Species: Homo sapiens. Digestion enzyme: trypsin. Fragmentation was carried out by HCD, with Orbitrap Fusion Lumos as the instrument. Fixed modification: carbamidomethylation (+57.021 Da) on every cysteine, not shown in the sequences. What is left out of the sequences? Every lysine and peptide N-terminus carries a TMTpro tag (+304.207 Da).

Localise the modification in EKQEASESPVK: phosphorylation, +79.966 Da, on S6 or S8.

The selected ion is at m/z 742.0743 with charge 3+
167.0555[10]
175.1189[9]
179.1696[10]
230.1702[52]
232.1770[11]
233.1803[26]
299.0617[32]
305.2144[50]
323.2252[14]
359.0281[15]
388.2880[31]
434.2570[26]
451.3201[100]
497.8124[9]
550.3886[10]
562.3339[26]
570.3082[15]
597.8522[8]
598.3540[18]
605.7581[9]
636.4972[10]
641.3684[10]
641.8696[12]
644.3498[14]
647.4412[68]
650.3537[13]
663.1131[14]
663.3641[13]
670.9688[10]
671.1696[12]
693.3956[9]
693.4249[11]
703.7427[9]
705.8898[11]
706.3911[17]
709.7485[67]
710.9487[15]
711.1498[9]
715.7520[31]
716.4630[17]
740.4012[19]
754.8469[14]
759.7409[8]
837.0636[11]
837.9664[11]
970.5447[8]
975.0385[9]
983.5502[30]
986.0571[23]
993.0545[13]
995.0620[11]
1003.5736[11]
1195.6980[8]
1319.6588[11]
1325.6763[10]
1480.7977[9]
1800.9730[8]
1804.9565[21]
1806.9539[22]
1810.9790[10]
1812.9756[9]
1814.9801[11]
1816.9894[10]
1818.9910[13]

Modification site S8, peptide EKQEASES(ph)PVK. On the basis of b(6)²⁺ at 641.3684 and b(7)²⁺ at 705.8898, the site that fits is S8, not S6.

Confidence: 99%
Fragment assignments: 305.2144: intact tag, 434.2570: b(1), 451.3201: y(1), 497.8124: b(3)²⁺, 550.3886: y(2), 562.3339: b(4)²⁺, 597.8522: b(5)²⁺, 641.3684: b(6)²⁺, 641.8696: b(6)²⁺ 13C, 647.4412: y(3), 705.8898: b(7)²⁺, 706.3911: b(7)²⁺ 13C, 716.4630: y(4)-H3PO4, 740.4012: b(8)-H3PO4²⁺, 1003.5736: y(7)-H3PO4